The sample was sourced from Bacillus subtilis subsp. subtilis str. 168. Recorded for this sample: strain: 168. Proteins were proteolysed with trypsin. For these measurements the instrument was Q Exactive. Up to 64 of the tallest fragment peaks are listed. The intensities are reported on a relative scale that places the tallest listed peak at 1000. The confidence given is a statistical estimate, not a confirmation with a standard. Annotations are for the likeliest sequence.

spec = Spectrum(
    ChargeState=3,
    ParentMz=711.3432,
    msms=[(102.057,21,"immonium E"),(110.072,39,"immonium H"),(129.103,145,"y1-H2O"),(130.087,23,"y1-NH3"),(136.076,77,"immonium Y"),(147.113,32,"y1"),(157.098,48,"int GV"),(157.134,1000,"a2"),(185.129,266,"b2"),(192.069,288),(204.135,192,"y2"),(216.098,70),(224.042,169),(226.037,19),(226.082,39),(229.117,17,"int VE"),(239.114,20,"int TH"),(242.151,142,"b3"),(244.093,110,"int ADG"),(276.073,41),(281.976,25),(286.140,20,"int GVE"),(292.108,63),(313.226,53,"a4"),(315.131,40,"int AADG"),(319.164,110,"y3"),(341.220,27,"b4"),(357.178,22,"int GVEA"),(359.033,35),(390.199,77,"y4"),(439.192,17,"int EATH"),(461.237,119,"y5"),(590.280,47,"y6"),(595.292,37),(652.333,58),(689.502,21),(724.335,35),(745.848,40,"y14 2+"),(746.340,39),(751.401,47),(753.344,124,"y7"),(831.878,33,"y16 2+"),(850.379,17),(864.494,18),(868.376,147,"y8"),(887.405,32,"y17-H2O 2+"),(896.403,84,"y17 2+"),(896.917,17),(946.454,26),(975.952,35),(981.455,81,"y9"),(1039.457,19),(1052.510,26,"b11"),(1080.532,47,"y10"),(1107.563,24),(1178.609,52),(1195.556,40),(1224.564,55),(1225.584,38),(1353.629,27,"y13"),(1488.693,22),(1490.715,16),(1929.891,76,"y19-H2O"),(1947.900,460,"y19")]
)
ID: AIGVEATHEGSVLDYEAADGK
Estimated probability: 99%
Modified residues: none | Error: +0.4 ppm | Explained intensity: 74% | Protein match: Choline dehydrogenase (gbsB, P71017) | Protein positions: 116-136 | Neutral mass: 2131.008 Da